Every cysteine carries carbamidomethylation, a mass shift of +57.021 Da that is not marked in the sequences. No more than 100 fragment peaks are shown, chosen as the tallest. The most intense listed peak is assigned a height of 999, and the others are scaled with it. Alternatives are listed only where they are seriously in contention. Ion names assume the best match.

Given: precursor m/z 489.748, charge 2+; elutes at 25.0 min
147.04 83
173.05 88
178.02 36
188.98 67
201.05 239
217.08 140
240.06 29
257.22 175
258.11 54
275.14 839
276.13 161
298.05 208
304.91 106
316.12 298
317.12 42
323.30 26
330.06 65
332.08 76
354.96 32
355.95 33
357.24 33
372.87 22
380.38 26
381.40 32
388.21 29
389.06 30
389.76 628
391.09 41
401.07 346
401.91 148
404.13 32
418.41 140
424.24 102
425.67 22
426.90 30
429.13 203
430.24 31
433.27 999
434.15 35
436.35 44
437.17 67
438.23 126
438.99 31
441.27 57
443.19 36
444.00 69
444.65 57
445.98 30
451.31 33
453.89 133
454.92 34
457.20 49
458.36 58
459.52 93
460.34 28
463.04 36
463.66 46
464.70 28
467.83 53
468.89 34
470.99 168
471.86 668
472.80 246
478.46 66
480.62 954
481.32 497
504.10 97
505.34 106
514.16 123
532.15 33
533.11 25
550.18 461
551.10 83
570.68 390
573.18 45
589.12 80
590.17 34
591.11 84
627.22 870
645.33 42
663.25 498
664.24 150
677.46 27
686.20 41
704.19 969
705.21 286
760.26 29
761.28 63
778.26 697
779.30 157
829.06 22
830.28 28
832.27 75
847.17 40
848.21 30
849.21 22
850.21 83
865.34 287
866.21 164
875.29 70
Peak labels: 147.04 [y1]; 173.05 [a2]; 201.05 [b2]; 275.14 [y2]; 298.05 [b3-H2O]; 316.12 [b3]; 389.76 [y6++]; 429.13 [b4]; 430.24 [b4 M+1]; 433.27 [y7++]; 480.62 [prec-H2O++]; 532.15 [y4-H2O]; 550.18 [y4]; 551.10 [y4 M+1]; 589.12 [b5]; 590.17 [b5 M+1]; 645.33 [y5-H2O]; 663.25 [y5]; 664.24 [y5 M+1]; 686.20 [b6-H2O]; 704.19 [b6]; 705.21 [b6 M+1]; 760.26 [y6-H2O]; 761.28 [y6-NH3]; 778.26 [y6]; 779.30 [y6 M+1]; 832.27 [b7]; 865.34 [y7]; 866.21 [y7 M+1]
Possible peptides: {"LSDICDKK": 0.99}
Calculated mass: 977.4852 Da; Explained intensity: 56%; Bonds covered: 7 of 7; Source protein: Seminal fluid protein, trypsin-like serine protease domain (A0A220K8M8); Order not fixed by the main ion series: none

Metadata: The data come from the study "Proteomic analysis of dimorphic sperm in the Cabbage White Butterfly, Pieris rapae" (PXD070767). The sample comes from Pieris rapae rapae. The sample: health: wild-caught adult male. The proteins had been digested by trypsin. Fragmentation was carried out by CID, with Orbitrap Fusion Lumos as the instrument. The fragment scans are low resolution (about ±0.5 m/z).